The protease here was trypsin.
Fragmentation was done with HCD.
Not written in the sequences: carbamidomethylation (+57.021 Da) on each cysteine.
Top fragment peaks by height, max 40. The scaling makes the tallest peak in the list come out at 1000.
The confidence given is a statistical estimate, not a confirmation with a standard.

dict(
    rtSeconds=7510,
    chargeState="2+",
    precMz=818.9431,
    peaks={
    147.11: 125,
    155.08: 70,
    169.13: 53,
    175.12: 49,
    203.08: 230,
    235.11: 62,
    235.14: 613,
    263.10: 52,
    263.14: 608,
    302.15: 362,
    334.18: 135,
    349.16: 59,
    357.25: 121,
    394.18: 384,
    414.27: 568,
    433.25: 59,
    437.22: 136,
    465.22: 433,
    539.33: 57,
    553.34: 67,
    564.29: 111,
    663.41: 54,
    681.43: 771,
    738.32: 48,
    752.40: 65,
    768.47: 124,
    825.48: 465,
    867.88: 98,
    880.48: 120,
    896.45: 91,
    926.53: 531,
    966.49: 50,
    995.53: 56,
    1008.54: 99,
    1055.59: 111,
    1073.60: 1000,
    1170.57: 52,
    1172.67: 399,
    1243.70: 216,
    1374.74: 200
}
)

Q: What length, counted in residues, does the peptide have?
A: Length: 16 residues.

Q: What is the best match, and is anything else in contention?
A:
1. YVMAVFTGSPGIGPLK (99%)

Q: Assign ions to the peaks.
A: y1 147.11, internal PG 155.08, internal MA 203.08, a2 235.14, b2 263.14, internal VMA 302.15, y3 357.25, b3 394.18, y4 414.27, a4 437.22, b4 465.22, b5 564.29, y7 681.43, y8 768.47, y9 825.48, y10 926.53, y11-H2O 1055.59, y11 1073.60, y12 1172.67, y13 1243.70, y14 1374.74

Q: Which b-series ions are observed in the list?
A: b2, b3, b4 and b5.

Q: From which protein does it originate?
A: AraC family transcriptional regulator (B9G79_05490, A0A1Z3N6J2, Bdellovibrio bacteriovorus), residues 119 to 134.

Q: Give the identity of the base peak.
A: The peak at m/z 1073.60 belongs to y11, i.e. the last 11 residues (FTGSPGIGPLK), charge 1+.